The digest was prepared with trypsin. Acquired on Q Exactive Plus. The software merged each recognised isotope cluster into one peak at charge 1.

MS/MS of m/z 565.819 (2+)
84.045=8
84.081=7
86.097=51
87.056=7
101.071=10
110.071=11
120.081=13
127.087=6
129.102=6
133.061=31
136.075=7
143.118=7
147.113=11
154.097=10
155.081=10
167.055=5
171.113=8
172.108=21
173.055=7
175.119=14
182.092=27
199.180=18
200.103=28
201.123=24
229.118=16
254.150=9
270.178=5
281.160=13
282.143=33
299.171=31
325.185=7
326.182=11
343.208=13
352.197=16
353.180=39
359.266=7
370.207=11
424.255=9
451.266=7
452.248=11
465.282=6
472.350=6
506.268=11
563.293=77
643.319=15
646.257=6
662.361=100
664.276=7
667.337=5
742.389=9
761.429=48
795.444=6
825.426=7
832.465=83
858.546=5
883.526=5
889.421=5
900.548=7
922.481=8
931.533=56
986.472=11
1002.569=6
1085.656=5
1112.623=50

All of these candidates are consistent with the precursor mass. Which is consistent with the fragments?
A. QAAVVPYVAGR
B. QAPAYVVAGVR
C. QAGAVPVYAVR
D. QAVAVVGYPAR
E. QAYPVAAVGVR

D fits best.

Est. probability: 0.99
Fragment annotation:
ion	m/z
immonium Q-NH3	84.045
a_1	101.071
immonium Y	136.075
int. AV-CO	143.118
int. AV	171.113
a_2	172.108
y_1	175.119
b_2-H2O	182.092
b_2	200.103
int. VAV	270.178
b_3-H2O	281.160
b_3-NH3	282.143
b_3	299.171
y_3-NH3	326.182
y_3	343.208
b_4-H2O	352.197
b_4-NH3	353.180
b_4	370.207
b_5-H2O	451.266
b_5-NH3	452.248
y_4	506.268
y_5	563.293
y_6	662.361
y_7	761.429
y_8	832.465
y_9	931.533
y_10	1002.569